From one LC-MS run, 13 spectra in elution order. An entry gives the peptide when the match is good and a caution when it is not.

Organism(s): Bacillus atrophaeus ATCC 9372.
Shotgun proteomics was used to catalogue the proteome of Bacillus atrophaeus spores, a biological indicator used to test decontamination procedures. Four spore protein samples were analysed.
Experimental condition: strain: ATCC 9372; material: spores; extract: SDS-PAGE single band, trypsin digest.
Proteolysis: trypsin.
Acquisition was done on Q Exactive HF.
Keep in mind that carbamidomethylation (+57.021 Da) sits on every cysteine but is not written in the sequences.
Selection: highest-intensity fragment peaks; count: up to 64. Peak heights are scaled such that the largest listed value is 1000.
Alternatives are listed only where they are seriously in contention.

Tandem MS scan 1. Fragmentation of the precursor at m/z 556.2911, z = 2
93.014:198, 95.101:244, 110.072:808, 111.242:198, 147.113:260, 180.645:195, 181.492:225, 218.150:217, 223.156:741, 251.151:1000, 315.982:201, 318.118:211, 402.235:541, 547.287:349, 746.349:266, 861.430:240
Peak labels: 147.113 -> y1, 218.150 -> y2, 402.235 -> y4, 861.430 -> y8, 251.151 -> b2, 223.156 -> a2, 547.287 -> precursor-H2O(2+), 110.072 -> Imm-H
Match: HLQTETPSAK
Match confidence: fairly high, 90%
PTMs: none
Elemental formula: C47H78N14O17
Intensity explained: 71%
Taxon: Bacillus atrophaeus

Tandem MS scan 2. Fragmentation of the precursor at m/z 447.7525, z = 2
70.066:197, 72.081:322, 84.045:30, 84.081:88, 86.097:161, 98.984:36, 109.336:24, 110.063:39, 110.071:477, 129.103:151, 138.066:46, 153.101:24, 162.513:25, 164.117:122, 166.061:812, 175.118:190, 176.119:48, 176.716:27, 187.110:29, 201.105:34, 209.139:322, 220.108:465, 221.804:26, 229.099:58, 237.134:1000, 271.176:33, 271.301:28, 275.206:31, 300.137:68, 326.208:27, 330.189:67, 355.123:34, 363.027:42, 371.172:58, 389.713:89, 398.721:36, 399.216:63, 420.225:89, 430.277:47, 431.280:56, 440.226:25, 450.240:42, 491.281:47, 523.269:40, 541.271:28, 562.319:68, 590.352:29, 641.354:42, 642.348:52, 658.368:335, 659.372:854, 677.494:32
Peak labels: 175.118 -> y1, 430.277 -> y4, 658.368 -> y6, 237.134 -> b2, 271.176 -> y2-NH3, 641.354 -> y6-NH3, 389.713 -> y7-NH3(2+), 209.139 -> a2, 201.105 -> int PM-CO, 229.099 -> int PM, 300.137 -> int PMA, 371.172 -> int PMAA, 70.066 -> Imm-P, 72.081 -> Imm-V, 86.097 -> Imm-L/I, 110.071 -> Imm-H, 176.119 -> y1 M+1
Match: VHPMAALR
Match confidence: fairly high, 90%
PTMs: none
Elemental formula: C39H67N13O9S
Intensity explained: 49%
Taxon: Bacillus atrophaeus

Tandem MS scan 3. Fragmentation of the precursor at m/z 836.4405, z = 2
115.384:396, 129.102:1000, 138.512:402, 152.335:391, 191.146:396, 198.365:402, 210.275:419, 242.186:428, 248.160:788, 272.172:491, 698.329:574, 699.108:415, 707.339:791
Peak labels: 248.160 -> y2, 242.186 -> b2, 129.102 -> y1-H2O, 707.339 -> y12-NH3(2+)
Match: IKQSMHENLTIETK
Match confidence: low, 60%
Lower-ranked matches: something else (low, 40%)

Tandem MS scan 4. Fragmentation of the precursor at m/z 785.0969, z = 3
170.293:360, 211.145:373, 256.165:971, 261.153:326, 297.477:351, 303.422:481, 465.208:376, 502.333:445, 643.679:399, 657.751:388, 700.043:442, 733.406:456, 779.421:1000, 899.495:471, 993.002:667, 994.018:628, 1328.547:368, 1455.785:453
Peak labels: 261.153 -> y2, 502.333 -> y4, 899.495 -> y8, 993.002 -> y17(2+), 700.043 -> y18(3+), 256.165 -> b3, 779.421 -> precursor-NH3(3+)
Match: GVVIGHVLEREQHPNADKLNK
Match confidence: fairly high, 90%
PTMs: none
Elemental formula: C102H169N33O31
Intensity explained: 48%
Taxon: Bacillus atrophaeus

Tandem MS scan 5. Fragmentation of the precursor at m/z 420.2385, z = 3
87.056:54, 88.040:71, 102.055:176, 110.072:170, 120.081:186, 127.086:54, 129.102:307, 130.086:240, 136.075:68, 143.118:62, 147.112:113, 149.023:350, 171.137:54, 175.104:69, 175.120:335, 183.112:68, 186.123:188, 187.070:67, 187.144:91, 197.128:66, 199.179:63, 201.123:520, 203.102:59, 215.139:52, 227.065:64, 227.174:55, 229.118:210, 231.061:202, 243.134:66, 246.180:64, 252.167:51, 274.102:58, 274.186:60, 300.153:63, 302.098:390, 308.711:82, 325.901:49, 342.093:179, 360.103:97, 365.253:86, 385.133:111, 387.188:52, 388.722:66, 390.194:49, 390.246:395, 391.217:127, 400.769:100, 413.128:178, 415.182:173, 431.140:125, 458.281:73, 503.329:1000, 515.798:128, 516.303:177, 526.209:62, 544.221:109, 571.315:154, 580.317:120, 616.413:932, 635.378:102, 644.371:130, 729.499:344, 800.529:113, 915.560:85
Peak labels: 175.120 -> y1, 390.246 -> y3, 503.329 -> y4, 252.167 -> y4(2+), 616.413 -> y5, 308.711 -> y5(2+), 729.499 -> y6, 365.253 -> y6(2+), 800.529 -> y7, 400.769 -> y7(2+), 915.560 -> y8, 458.281 -> y8(2+), 515.798 -> y9(2+), 580.317 -> y10(2+), 229.118 -> b2, 571.315 -> y10-H2O(2+), 201.123 -> a2, 187.070 -> int DA, 199.179 -> int LI-CO, 227.174 -> int LI, 231.061 -> int DD, 300.153 -> int DAL, 302.098 -> int DDA, 342.093 -> int EDD-H2O, 360.103 -> int EDD, 415.182 -> int DDAL, 431.140 -> int EDDA, 88.040 -> Imm-D, 102.055 -> Imm-E
Match: VEDDALILSKR
Match confidence: high, 99%
PTMs: none
Elemental formula: C54H95N15O19
Intensity explained: 63%
Taxon: Bacillus atrophaeus

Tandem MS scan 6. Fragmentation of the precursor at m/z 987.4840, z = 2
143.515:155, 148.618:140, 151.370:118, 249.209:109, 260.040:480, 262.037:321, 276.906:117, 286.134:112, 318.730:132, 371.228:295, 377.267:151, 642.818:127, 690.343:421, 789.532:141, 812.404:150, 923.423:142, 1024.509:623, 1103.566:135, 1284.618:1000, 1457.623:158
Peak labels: 1024.509 -> y9, 1284.618 -> y11, 642.818 -> y11(2+), 371.228 -> b3, 690.343 -> b6
Match: IKEFGDPYPDQLHESAK
Match confidence: low, 60%
Lower-ranked matches: something else (low, 40%)

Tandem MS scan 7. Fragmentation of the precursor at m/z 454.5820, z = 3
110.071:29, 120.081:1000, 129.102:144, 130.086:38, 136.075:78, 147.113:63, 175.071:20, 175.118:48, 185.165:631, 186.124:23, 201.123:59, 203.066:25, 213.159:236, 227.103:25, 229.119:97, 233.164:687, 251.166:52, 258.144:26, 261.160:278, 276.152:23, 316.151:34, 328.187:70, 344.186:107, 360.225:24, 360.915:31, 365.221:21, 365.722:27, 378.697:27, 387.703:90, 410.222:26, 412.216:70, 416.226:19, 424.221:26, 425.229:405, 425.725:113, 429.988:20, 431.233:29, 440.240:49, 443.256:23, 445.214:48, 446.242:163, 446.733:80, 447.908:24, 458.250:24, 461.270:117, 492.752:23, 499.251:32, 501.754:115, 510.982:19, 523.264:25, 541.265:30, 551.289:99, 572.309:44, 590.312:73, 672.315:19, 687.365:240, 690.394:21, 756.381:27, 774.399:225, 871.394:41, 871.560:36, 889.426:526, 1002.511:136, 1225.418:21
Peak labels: 147.113 -> y1, 276.152 -> y2, 461.270 -> y4, 590.312 -> y5, 687.365 -> y6, 344.186 -> y6(2+), 774.399 -> y7, 387.703 -> y7(2+), 889.426 -> y8, 445.214 -> y8(2+), 1002.511 -> y9, 501.754 -> y9(2+), 551.289 -> y10(2+), 261.160 -> b2, 360.225 -> b3, 129.102 -> y1-H2O, 130.086 -> y1-NH3, 258.144 -> y2-H2O, 443.256 -> y4-H2O, 572.309 -> y5-H2O, 756.381 -> y7-H2O, 378.697 -> y7-H2O(2+), 492.752 -> y9-H2O(2+), 233.164 -> a2, 175.071 -> int DS-CO, 185.165 -> int LV-CO, 186.124 -> int GK, 201.123 -> int ID-CO, 203.066 -> int DS, 213.159 -> int LV, 227.103 -> int PE, 229.119 -> int ID, 316.151 -> int IDS, 328.187 -> int VID, 412.216 -> int PEGK, 120.081 -> Imm-F
Match: FLVIDSPEGKEK
Match confidence: high, 99%
PTMs: none
Elemental formula: C62H100N14O20
Intensity explained: 78%
Taxon: Bacillus atrophaeus

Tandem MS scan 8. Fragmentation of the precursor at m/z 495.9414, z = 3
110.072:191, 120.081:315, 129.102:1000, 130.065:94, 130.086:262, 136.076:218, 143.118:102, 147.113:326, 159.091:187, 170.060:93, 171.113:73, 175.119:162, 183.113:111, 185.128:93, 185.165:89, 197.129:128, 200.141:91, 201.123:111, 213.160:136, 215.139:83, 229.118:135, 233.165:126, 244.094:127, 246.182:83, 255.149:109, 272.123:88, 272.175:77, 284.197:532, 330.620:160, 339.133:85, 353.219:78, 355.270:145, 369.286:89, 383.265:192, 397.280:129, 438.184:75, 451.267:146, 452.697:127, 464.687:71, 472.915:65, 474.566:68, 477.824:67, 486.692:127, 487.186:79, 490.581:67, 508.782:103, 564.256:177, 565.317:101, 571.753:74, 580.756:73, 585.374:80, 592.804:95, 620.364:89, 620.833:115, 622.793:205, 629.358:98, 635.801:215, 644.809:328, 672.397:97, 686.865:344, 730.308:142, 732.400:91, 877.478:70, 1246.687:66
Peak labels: 147.113 -> y1, 246.182 -> y2, 451.267 -> y8(2+), 508.782 -> y9(2+), 565.317 -> y10(2+), 629.358 -> y11(2+), 686.865 -> y12(2+), 229.118 -> b2, 129.102 -> y1-H2O, 130.086 -> y1-NH3, 201.123 -> a2
Match: LDQIDARPVMTVK
Match confidence: high, 99%
PTMs: none
Elemental formula: C64H112N18O20S
Intensity explained: 29%
Taxon: Bacillus atrophaeus

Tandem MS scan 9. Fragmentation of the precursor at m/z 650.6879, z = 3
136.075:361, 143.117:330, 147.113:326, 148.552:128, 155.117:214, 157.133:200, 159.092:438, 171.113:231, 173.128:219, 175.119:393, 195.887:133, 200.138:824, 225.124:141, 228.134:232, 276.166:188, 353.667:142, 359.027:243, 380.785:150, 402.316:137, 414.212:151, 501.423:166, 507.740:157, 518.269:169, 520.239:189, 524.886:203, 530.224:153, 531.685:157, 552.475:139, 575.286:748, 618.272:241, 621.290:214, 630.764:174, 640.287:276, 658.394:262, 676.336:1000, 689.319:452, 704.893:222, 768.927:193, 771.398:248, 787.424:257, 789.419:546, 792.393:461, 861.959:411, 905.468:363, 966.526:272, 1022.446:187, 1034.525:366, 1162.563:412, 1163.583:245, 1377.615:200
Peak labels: 147.113 -> y1, 173.128 -> y3(2+), 966.526 -> y8, 704.893 -> y12(2+), 768.927 -> y13(2+), 861.959 -> y14(2+), 228.134 -> b2, 414.212 -> b3, 200.138 -> a2, 136.075 -> Imm-Y, 159.092 -> Imm-W
Match: NLWQGEKKPVDFYVVK
Match confidence: fairly high, 90%
PTMs: none
Elemental formula: C93H140N22O24
Intensity explained: 26%
Taxon: Bacillus atrophaeus
Probable second peptide in the scan: LAGEHGINLEQITGTGAGGR/3 at m/z 651.00, with 175.119 -> y1, 518.269 -> y6, 575.286 -> y7, 676.336 -> y8, 789.419 -> y9, 792.393 -> b8, 1034.525 -> b10

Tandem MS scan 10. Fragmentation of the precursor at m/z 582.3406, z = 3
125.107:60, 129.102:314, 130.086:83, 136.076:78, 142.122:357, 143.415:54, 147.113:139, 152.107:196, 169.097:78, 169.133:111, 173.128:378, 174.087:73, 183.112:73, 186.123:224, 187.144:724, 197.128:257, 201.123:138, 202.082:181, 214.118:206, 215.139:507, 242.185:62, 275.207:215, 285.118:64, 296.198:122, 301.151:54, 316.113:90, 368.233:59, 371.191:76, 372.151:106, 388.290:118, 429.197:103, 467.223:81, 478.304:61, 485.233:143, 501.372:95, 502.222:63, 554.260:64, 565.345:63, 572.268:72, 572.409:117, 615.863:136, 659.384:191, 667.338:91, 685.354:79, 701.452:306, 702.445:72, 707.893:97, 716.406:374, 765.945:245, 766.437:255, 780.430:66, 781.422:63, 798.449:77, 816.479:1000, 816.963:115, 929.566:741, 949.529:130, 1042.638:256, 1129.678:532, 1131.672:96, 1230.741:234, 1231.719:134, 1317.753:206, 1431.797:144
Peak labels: 147.113 -> y1, 275.207 -> y2, 388.290 -> y3, 501.372 -> y4, 572.409 -> y5, 701.452 -> y6, 816.479 -> y7, 929.566 -> y8, 1042.638 -> y9, 1129.678 -> y10, 565.345 -> y10(2+), 1230.741 -> y11, 615.863 -> y11(2+), 1317.753 -> y12, 659.384 -> y12(2+), 1431.797 -> y13, 716.406 -> y13(2+), 765.945 -> y14(2+), 215.139 -> b2, 129.102 -> y1-H2O, 130.086 -> y1-NH3, 707.893 -> y13-NH3(2+), 197.128 -> b2-H2O, 296.198 -> b3-H2O, 685.354 -> b7-H2O, 187.144 -> a2, 173.128 -> int TV-CO, 174.087 -> int NS-CO, 183.112 -> int TV-H2O, 186.123 -> int VN-CO, 201.123 -> int TV, 202.082 -> int NS, 214.118 -> int VN, 242.185 -> int LK, 301.151 -> int VNS, 316.113 -> int DEA, 429.197 -> int IDEA
Match: LTVNSTSLIDEALLKK
Match confidence: high, 99%
PTMs: none
Elemental formula: C77H137N19O26
Intensity explained: 76%
Taxon: Bacillus atrophaeus

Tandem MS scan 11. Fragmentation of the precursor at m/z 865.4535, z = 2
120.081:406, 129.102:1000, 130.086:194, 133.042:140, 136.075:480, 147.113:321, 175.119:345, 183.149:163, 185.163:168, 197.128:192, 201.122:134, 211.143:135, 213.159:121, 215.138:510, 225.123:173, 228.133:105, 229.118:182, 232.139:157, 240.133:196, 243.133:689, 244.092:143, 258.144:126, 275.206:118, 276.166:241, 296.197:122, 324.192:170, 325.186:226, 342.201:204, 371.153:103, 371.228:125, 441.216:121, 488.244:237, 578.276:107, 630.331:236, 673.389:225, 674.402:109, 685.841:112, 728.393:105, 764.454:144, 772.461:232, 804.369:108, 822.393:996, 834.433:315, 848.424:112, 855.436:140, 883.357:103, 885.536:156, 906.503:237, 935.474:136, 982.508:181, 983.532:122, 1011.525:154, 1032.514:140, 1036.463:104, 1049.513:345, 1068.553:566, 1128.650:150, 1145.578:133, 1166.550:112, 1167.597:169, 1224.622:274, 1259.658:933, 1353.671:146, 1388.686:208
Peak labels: 147.113 -> y1, 441.216 -> y3, 578.276 -> y4, 822.393 -> y6, 935.474 -> y7, 1049.513 -> y8, 1259.658 -> y10, 630.331 -> y10(2+), 1388.686 -> y11, 243.133 -> b2, 342.201 -> b3, 129.102 -> y1-H2O, 130.086 -> y1-NH3, 1145.578 -> y9-NH3, 685.841 -> y11-H2O(2+), 225.123 -> b2-H2O, 324.192 -> b3-H2O, 215.138 -> a2, 183.149 -> int PL-CO, 185.163 -> int LV-CO, 201.122 -> int VE-CO, 211.143 -> int PL, 213.159 -> int LV, 228.133 -> int LN, 229.118 -> int VE, 325.186 -> int PLN, 120.081 -> Imm-F, 136.075 -> Imm-Y
Match: ELVEPLNIPFHYMK
Match confidence: high, 99%
PTMs: none
Elemental formula: C82H124N18O21S
Intensity explained: 58%
Taxon: Bacillus atrophaeus

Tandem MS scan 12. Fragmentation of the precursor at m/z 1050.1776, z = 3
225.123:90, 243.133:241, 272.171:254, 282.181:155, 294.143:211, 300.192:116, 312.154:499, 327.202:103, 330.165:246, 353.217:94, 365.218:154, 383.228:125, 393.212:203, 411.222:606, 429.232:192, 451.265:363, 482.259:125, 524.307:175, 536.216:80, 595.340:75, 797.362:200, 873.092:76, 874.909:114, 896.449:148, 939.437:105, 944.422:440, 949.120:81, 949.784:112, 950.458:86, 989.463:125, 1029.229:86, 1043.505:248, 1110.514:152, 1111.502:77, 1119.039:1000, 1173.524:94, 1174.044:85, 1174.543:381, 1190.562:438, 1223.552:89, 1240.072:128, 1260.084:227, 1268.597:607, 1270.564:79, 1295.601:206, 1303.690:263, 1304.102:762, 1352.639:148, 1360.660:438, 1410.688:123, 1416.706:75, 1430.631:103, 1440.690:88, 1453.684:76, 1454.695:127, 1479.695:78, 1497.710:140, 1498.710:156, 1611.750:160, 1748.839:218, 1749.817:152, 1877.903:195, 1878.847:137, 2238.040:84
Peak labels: 451.265 -> y3, 797.362 -> y6, 944.422 -> y7, 1043.505 -> y8, 1190.562 -> y9, 1440.690 -> y11, 1497.710 -> y12, 1611.750 -> y13, 1748.839 -> y14, 874.909 -> y14(2+), 1877.903 -> y15, 939.437 -> y15(2+), 1119.039 -> y18(2+), 1240.072 -> y20(2+), 1268.597 -> y21(2+), 1304.102 -> y22(2+), 1360.660 -> y23(2+), 1453.684 -> y25(2+), 243.133 -> b2, 330.165 -> b3, 429.232 -> b4, 1173.524 -> y9-NH3, 1479.695 -> y12-H2O, 1110.514 -> y18-NH3(2+), 1174.044 -> y19-H2O(2+), 1174.543 -> y19-NH3(2+), 1260.084 -> y21-NH3(2+), 1295.601 -> y22-NH3(2+), 225.123 -> b2-H2O, 312.154 -> b3-H2O, 411.222 -> b4-H2O, 524.307 -> b5-H2O, 595.340 -> b6-H2O, 282.181 -> int LSV-H2O, 300.192 -> int LSV, 1498.710 -> y12 M+1
Match: ELSVLAGNQPYVEHNGHLFVFCADLYR
Match confidence: high, 99%
PTMs: only the fixed ones
Elemental formula: C143H210N38O41S
Intensity explained: 73%
Taxon: Bacillus atrophaeus

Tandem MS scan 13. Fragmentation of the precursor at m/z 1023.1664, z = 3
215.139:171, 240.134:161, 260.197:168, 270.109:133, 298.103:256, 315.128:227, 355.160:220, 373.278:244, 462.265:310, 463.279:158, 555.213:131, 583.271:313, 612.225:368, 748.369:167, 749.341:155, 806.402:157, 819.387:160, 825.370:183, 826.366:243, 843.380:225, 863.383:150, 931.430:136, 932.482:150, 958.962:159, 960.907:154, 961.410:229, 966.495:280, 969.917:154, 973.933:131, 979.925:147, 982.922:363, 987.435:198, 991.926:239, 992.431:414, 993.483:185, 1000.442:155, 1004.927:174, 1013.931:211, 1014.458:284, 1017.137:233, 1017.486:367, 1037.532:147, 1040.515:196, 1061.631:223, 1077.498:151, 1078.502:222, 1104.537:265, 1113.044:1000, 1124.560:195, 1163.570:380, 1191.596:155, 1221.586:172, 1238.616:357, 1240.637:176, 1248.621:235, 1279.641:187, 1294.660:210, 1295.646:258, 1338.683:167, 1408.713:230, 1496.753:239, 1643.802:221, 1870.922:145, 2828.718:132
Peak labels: 260.197 -> y2, 373.278 -> y3, 1238.616 -> y10, 1408.713 -> y12, 1870.922 -> y16, 993.483 -> y17(2+), 1113.044 -> y20(2+), 1163.570 -> y21(2+), 1248.621 -> y23(2+), 315.128 -> b3, 843.380 -> b8, 1221.586 -> y10-NH3, 1104.537 -> y20-NH3(2+), 298.103 -> b3-NH3, 612.225 -> b6-NH3, 825.370 -> b8-H2O, 1017.486 -> precursor-NH3(3+), 240.134 -> int PAA, 355.160 -> int PAAD, 583.271 -> int PAADLD
Match: QGEEQGLTPAADLDFSAVNSEKEYDLLK
Match confidence: fairly high, 90%
PTMs: none
Elemental formula: C133H207N33O50
Intensity explained: 40%
Taxon: Bacillus atrophaeus